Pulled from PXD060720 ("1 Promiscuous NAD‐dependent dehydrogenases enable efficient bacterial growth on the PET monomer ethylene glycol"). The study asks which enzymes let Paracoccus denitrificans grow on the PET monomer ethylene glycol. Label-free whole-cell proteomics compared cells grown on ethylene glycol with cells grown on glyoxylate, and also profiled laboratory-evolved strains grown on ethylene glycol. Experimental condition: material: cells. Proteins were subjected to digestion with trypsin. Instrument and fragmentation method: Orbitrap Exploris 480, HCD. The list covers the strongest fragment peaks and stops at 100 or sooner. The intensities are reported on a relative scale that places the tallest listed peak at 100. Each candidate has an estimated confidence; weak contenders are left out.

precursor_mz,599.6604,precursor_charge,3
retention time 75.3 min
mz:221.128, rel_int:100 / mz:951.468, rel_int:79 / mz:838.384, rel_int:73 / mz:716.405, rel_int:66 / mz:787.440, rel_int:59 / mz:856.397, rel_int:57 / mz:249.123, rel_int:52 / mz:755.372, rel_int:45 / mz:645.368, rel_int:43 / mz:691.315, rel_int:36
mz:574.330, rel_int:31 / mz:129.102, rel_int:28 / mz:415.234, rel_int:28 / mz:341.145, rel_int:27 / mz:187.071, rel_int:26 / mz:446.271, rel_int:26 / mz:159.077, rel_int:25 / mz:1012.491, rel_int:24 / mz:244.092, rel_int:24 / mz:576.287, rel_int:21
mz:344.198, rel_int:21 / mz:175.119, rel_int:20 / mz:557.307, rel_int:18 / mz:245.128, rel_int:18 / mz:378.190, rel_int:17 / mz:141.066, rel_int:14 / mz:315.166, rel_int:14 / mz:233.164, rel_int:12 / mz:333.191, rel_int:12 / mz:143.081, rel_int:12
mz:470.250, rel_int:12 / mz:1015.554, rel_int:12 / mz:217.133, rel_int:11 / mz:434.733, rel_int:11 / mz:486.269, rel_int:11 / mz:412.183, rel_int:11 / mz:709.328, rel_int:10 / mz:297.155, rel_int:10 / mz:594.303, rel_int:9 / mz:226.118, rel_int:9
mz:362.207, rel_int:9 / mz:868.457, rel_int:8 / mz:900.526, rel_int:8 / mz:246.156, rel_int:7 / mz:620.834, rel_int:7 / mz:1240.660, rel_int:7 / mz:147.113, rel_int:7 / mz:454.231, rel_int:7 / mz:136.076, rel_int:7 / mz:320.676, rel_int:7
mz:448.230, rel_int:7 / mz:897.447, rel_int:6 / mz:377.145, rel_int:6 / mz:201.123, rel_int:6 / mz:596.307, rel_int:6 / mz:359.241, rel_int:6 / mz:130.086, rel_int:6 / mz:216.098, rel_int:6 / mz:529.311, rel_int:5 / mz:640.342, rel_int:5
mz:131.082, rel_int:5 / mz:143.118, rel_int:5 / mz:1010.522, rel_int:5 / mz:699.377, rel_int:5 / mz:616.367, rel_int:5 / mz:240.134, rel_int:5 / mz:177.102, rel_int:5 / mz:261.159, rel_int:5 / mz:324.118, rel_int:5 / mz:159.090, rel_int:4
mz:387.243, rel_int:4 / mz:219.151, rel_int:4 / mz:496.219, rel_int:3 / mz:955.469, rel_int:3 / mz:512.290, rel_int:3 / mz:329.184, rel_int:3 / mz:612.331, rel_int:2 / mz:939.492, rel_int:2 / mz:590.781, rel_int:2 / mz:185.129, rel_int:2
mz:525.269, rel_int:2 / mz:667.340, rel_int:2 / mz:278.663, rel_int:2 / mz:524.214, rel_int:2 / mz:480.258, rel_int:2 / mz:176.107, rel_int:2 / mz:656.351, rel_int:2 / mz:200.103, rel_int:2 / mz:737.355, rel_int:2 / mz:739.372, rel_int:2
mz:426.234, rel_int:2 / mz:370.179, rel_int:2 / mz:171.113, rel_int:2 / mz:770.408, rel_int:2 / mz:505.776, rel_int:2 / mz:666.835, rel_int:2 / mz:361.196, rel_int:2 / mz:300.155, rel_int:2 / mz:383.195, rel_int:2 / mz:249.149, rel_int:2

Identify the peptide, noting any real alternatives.
  AAPFVAPQDLAAAQSLAR, 0.99

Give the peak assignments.
175.119  y1
246.156  y2
359.241  y3
446.271  y4
574.330  y5
645.368  y6
716.405  y7
787.440  y8
900.526  y9
1015.554  y10
1240.660  y12
620.834  y12^2
656.351  y13^2
143.081  b2
240.134  b3
486.269  b5
557.307  b6
897.447  b9
1010.522  b10
278.663  y5-H2O^2
699.377  y7-NH3
770.408  y8-NH3
529.311  a6
297.155  int APQ
300.155  int DLA
329.184  int QSL
341.145  int PQD
344.198  int PFV
412.183  int APQD
415.234  int APFV
454.231  int PQDL
512.290  int PFVAP
525.269  int PQDLA
596.307  int PQDLAA
640.342  int PFVAPQ
Likely interfering peptide: GEGVFDNFWK/2 at m/z 599.78, with y1 147.113, b2 187.071, b3 244.092, y2 333.191, y3 480.258, y4 594.303, y5 709.328, y6 856.397, y7 955.469, y8 1012.491